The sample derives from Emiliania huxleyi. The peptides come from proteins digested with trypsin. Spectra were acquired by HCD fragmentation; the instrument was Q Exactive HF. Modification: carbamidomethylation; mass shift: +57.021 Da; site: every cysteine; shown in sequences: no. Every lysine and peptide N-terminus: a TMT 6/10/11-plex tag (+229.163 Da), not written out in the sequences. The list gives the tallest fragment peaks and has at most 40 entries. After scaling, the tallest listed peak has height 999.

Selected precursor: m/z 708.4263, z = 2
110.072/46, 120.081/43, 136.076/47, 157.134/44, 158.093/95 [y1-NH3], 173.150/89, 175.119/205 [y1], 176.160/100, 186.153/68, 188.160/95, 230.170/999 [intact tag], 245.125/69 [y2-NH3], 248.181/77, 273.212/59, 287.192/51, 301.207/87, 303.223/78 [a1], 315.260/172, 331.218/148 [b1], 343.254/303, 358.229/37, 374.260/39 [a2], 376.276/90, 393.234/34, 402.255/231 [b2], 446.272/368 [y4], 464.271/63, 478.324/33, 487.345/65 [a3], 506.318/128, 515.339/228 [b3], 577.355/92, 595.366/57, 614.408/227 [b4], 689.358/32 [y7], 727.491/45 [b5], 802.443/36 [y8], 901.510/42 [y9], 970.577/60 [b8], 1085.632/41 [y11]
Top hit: TALVIGADALSR
Estimated probability: 0.99
Alternative assignments: none
PTMs: only the fixed ones
Molecular formula: C59[13C]4H111N16[15N]O19
Theoretical neutral mass: 1414.8347 Da
Precursor mass error: +2.4 ppm
Explained intensity: 62%
Backbone bonds with an ion: 7 of 11
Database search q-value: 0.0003
Observed mass: 1414.838 Da
Order taken from the database: G6-D8, A9-S11